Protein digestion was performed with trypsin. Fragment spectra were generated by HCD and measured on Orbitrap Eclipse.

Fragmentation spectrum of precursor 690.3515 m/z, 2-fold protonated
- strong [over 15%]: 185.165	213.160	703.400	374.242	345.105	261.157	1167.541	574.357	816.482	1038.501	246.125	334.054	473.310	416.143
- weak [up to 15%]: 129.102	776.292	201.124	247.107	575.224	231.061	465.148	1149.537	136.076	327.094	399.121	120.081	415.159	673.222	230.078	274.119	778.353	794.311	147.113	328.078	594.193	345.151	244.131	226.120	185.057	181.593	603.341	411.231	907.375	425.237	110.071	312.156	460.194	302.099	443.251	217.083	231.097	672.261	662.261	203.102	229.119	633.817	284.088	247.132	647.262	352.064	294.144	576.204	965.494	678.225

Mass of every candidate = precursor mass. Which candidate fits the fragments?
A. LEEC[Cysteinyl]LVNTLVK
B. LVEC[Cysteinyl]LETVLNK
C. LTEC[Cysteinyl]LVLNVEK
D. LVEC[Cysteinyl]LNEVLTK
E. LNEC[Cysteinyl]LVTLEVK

Answer: B

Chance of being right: 0.90
Matched peaks: 129.102 y1-H2O+, 147.113 y1+, 185.165 a2+, 201.124 int. TV, 203.102 int. ET-CO, 213.160 b2+, 229.119 int. VE, 231.097 int. ET, 244.131 y2-NH3+, 261.157 y2+, 334.054 int. EC[Cysteinyl]-H2O, 352.064 int. EC[Cysteinyl], 374.242 y3+, 443.251 int. LETV, 465.148 int. EC[Cysteinyl]L, 473.310 y4+, 574.357 y5+, 594.193 int. EC[Cysteinyl]LE, 633.817 y10++, 703.400 y6+, 816.482 y7+, 1038.501 y8+, 1149.537 y9-H2O+, 1167.541 y9+